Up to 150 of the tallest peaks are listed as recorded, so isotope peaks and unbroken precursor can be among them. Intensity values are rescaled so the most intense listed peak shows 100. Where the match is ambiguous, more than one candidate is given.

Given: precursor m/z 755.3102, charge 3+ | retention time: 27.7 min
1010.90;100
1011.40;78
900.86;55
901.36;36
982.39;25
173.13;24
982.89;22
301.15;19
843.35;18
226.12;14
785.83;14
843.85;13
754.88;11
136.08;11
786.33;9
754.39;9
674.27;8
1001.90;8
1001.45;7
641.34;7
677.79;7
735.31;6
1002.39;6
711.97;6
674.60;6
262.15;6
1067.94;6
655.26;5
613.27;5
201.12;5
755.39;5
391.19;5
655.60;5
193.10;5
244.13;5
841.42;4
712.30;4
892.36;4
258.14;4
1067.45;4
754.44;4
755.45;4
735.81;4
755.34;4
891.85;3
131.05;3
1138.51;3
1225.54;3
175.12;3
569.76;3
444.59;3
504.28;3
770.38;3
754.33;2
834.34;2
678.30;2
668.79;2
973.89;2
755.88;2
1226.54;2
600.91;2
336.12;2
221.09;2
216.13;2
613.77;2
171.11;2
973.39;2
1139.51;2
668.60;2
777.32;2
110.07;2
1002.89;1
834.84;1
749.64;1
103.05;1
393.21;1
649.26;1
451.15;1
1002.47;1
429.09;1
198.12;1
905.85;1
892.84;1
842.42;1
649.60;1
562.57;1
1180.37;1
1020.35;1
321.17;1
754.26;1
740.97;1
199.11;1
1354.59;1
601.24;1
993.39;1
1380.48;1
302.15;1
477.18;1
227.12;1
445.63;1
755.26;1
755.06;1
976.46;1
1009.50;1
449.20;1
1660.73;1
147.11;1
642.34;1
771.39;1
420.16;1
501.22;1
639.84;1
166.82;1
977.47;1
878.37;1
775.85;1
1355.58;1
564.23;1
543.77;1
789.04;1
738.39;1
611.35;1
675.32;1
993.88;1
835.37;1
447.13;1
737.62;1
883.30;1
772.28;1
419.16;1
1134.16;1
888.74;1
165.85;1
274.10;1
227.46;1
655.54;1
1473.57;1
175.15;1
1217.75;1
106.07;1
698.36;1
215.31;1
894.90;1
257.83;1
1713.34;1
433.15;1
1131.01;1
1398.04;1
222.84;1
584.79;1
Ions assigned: 103.05 a1, 110.07 H immonium, 131.05 b1, 136.08 Y immonium, 171.11 internal IG, 175.12 y1, 193.10 internal GY-CO, 216.13 a2, 221.09 internal GY, 226.12 b2-H2O, 227.12 b2-H2O isotope, 244.13 b2, 262.15 y2, 301.15 b3, 302.15 b3 isotope, 321.17 y5^2+, 336.12 internal GYD, 391.19 y3, 449.20 internal IGYD, 451.15 internal GYDD, 501.22 y8^2+, 504.28 y4, 569.76 y9^2+, 613.27 y10^2+, 613.77 y10^2+ isotope, 641.34 y5, 642.34 y5 isotope, 655.26 y16^3+, 655.60 y16^3+ isotope, 668.79 y11-H2O^2+, 674.27 y17^3+, 674.60 y17^3+ isotope, 677.79 y11^2+, 678.30 y11^2+ isotope, 711.97 y18^3+, 712.30 y18^3+ isotope, 735.31 y12^2+, 735.81 y12^2+ isotope, 749.64 p-NH3^3+, 770.38 y6, 771.39 y6 isotope, 777.32 y13-NH3^2+, 785.83 y13^2+, 786.33 y13^2+ isotope, 834.34 y14-H2O^2+, 834.84 y14-H2O^2+ isotope, 841.42 y7, 842.42 y7 isotope, 843.35 y14^2+, 843.85 y14^2+ isotope, 891.85 y15-H2O^2+, 892.36 y15-H2O^2+ isotope, 900.86 y15^2+, 901.36 y15^2+ isotope, 973.39 y16-H2O^2+, 973.89 y16-H2O^2+ isotope, 982.39 y16^2+, 982.89 y16^2+ isotope, 1001.45 y8, 1001.90 b17^2+, 1002.39 b17^2+ isotope, 1002.89 b17^2+ 2nd isotope, 1010.90 y17^2+, 1011.40 y17^2+ isotope, 1067.45 y18^2+, 1067.94 y18^2+ isotope, 1138.51 y9, 1139.51 y9 isotope, 1225.54 y10, 1226.54 y10 isotope, 1354.59 y11, 1355.58 y11 isotope
Peptide: (+43.01)-SIGYDDTDESHC(+57.02)AEHIESR, probability 99%
Explained intensity: 83%
Taxon: Homo sapiens

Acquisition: The biological source of the sample is Homo sapiens. Sample details: clinical group: histologically normal; time: adult; material: adrenal gland; extract: basic reversed-phase peptide fractionation; method: basic reversed-phase fractionation, LTQ Orbitrap Velos; fraction: 30. The protease here was trypsin. Peptides were fragmented with HCD.